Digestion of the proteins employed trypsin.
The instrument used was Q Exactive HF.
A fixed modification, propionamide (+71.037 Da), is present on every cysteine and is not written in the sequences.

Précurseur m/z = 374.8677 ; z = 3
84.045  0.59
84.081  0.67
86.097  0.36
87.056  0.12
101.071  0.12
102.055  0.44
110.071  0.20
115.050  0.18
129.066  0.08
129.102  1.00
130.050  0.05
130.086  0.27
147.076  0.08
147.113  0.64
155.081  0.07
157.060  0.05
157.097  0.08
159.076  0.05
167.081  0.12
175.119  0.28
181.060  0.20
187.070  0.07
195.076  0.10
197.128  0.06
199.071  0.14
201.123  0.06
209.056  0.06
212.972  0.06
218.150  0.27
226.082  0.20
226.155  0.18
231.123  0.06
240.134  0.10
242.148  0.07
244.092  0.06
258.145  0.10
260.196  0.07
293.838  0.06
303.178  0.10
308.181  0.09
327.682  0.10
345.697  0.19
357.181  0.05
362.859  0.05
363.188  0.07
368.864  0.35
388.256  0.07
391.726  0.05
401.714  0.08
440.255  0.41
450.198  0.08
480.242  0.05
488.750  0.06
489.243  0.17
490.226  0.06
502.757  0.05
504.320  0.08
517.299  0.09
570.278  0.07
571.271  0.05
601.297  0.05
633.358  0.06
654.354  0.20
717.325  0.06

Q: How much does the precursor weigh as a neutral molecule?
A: The calculation (m/z − 1.00728) × 3 returns 1121.581 Da.

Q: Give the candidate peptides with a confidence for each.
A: ENPKHEIQK
P(correct): 0.99

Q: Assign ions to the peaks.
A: 84.045 -> immonium E-H2O; 84.081 -> immonium K-NH3; 86.097 -> immonium L/I; 87.056 -> immonium N; 101.071 -> immonium Q; 102.055 -> a1; 110.071 -> immonium H; 129.102 -> y1-H2O; 130.086 -> y1-NH3; 147.113 -> y1; 226.082 -> b2-H2O; 244.092 -> b2; 258.145 -> y2-NH3; 293.838 -> y7 3+; 327.682 -> y5 2+; 368.864 -> parent-H2O 3+; 388.256 -> y3; 391.726 -> y6 2+; 440.255 -> y7 2+; 488.750 -> b8 2+; 517.299 -> y4; 654.354 -> y5; 717.325 -> b6-H2O